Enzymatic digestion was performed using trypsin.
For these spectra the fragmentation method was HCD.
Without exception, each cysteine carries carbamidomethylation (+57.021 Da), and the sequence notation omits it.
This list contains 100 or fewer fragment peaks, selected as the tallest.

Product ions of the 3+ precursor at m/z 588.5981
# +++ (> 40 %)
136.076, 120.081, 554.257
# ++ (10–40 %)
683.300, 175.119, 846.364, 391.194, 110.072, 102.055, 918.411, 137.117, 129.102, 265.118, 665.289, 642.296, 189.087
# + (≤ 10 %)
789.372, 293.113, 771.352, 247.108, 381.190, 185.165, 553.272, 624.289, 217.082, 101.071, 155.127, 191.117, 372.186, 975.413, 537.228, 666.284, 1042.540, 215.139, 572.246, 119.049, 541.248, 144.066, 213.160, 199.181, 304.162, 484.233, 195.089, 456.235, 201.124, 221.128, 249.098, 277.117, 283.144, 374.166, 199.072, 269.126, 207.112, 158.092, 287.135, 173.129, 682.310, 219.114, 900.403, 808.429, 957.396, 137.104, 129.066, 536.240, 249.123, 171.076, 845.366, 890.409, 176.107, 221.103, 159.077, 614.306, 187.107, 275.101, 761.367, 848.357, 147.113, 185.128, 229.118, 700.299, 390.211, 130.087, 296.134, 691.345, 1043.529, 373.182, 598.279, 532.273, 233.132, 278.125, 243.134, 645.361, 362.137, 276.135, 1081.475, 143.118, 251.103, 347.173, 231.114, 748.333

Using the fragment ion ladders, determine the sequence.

Neutral mass 1762.772 Da (precursor m/z 588.5981, 3+).

y ladder (C-terminus first), start = water + proton (19.018):
y1 175.119: +156.101 = R
y2 304.162: +129.043 = a mass that would fit E
y3 391.194: +87.032 = S
y4 554.257: +163.063 = Y
y5 683.300: +129.043 = E
y6 846.364: +163.064 = Y
y7 975.413: +129.049 = E
Gap between the last y ion and the whole peptide (MH+): 788.37 = an open gap

b series read N-terminus first; origin at a proton (1.007):
b2 219.114: +218.107 = maybe A + F; order not shown
b3 347.173: +128.059 = Q
b4 484.233: +137.060 = H
b5 541.248: +57.015 = G
b6 642.296: +101.048 = T
b7 789.372: +147.076 = F
b8 918.411: +129.039 = E
b9 1081.475: +163.064 = Y

That gives [218.107 Da]QHGTFEYEYS[129.043 Da]R; these steps do not settle the rest.

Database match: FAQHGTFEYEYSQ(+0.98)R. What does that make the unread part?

Gap 218.107 -> FA (218.106)
Gap 129.043 -> Q(+0.98) (129.043)
The whole peptide comes to 1762.759 Da, against 1762.772 measured.

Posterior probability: 99%
Fragment matches:
* 175.12 = y1
* 304.16 = y2
* 391.19 = y3
* 554.26 = y4
* 683.30 = y5
* 846.36 = y6
* 975.41 = y7
* 219.11 = b2
* 347.17 = b3
* 484.23 = b4
* 541.25 = b5
* 642.30 = b6
* 789.37 = b7
* 918.41 = b8
* 1081.48 = b9
* 158.09 = y1-NH3
* 287.14 = y2-NH3
* 373.18 = y3-H2O
* 374.17 = y3-NH3
* 537.23 = y4-NH3
* 665.29 = y5-H2O
* 957.40 = y7-H2O
* 700.30 = y11-H2O²⁺
* 624.29 = b6-H2O
* 771.35 = b7-H2O
* 900.40 = b8-H2O
* 191.12 = a2
* 456.24 = a4
* 614.31 = a6
* 159.08 = int GT
* 189.09 = int SQ(+0.98)-CO
* 195.09 = int HG
* 199.07 = int SQ(+0.98)-H2O
* 217.08 = int SQ(+0.98)
* 221.13 = int TF-CO
* 231.11 = int TF-H2O
* 249.12 = int TF
* 251.10 = int YS
* 265.12 = int EY-CO
* 275.10 = int EY-H2O
* 277.12 = int FE
* 278.13 = int HGT-H2O
* 293.11 = int EY
* 296.13 = int HGT
* 101.07 = Imm-Q
* 102.06 = Imm-E
* 110.07 = Imm-H
* 120.08 = Imm-F
* 136.08 = Imm-Y